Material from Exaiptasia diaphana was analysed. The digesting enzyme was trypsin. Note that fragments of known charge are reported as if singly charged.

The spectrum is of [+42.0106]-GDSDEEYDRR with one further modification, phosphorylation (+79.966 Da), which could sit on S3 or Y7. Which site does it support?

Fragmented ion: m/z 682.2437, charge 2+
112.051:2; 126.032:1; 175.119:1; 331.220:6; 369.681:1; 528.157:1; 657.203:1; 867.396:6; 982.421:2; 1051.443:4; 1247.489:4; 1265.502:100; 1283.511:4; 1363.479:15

The observation of y5²⁺ at 369.681, y6 at 867.396 and y7 at 982.421 is consistent with S3 and inconsistent with Y7. The modification is on S3: [+42.0106]-GDS[+79.9663]DEEYDRR.

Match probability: 99%
Annotated peaks: 175.12 -> y1, 331.22 -> y2, 369.68 -> y5²⁺, 867.40 -> y6, 982.42 -> y7, 1051.44 -> y8-H3PO4, 528.16 -> b5-H3PO4, 657.20 -> b6-H3PO4, 1363.48 -> parent